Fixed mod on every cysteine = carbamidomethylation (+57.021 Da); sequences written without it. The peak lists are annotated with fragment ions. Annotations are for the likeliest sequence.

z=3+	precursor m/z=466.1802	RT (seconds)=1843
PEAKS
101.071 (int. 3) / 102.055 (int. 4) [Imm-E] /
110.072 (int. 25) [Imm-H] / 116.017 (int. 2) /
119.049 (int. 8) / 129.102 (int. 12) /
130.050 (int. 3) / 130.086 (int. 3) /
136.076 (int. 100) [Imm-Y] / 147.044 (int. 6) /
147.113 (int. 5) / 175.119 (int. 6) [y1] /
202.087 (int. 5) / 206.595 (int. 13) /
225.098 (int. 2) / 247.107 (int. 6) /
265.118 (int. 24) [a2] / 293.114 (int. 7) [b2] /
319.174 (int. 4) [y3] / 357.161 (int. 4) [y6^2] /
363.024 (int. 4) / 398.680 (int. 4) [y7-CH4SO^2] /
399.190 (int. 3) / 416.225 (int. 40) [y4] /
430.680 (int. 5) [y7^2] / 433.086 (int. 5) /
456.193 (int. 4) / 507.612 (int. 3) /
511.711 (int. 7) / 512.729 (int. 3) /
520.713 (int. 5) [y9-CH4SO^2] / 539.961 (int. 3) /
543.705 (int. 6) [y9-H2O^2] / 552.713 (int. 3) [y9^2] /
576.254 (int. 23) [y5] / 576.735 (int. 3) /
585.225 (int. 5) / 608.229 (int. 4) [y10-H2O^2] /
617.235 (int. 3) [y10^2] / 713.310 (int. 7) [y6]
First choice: YEEDM(ox)HCPGSR (confident, 99%)
Chemical formula: C55H81N17O22S2
Theoretical neutral mass: 1395.5183 Da
Precursor error: +0.3 ppm
Cleavages seen: 8 of 10
Protein: Mucin-16 (MUC16, Q8WXI7)
Taxon: Homo sapiens
Neutral mass: 1395.519 Da
Order not fixed by the main ion series: E3-D4, G9-S10

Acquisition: Source organism: Homo sapiens. The digest was prepared with trypsin. Method used for fragmentation: HCD.